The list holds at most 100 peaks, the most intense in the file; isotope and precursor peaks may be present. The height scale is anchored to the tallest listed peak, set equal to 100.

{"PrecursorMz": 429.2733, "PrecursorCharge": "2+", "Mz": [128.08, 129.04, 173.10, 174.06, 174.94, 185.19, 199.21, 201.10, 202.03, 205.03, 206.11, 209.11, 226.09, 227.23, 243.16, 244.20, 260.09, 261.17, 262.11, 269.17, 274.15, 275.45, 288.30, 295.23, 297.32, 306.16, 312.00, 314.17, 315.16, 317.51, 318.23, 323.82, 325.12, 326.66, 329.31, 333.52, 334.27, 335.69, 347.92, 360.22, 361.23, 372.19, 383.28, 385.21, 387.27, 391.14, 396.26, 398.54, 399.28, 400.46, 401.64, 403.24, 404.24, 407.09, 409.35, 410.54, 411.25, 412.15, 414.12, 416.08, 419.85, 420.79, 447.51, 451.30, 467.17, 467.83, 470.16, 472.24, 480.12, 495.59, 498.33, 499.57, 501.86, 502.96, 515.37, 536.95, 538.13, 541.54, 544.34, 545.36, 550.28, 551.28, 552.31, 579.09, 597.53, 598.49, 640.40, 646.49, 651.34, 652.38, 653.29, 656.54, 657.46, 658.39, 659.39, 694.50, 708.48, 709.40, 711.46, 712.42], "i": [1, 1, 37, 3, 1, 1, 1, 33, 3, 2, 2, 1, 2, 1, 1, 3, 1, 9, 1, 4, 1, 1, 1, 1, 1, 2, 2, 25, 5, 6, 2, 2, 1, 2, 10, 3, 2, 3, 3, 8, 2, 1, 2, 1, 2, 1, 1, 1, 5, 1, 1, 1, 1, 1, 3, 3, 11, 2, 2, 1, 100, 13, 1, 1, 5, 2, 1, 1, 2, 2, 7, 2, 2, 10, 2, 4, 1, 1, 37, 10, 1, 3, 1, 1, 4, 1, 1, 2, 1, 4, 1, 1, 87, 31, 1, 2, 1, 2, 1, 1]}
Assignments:
| m/z | ion |
|---|---|
| 261.17 | y2 |
| 360.22 | y3 |
| 544.34 | y5 |
| 657.46 | y6 |
| 329.31 | y6^2+ |
| 201.10 | b2 |
| 314.17 | b3 |
| 498.33 | b5 |
| 597.53 | b6 |
| 244.20 | y2-17 |
| 409.35 | b4-18 |
| 173.10 | a2 |
| 399.28 | a4 |
| 419.85 | parent-18^2+ |
| 361.23 | y3 isotope |
| 545.36 | y5 isotope |
| 598.49 | b6 isotope |
| 658.39 | y6 isotope |
Matches:
  SLLLAVNK - 0.95
Formula: C39H72N10O11
Calculated mass: 856.5382 Da
Explained intensity: 71%
Cleavages seen: 4 of 7
Protein match: Uncharacterized protein (CHLRE_16g658526v5, A0A2K3CTC6)
Protein positions: 295-302
Measured neutral mass: 856.532 Da
Residues the ladder does not order: S1-L2, L4-A5, N7-K8

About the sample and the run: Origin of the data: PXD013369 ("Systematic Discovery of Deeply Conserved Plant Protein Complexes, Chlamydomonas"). The sample was sourced from Chlamydomonas reinhardtii. The sample was digested using trypsin. The fragment scans are low resolution (about ±0.5 m/z).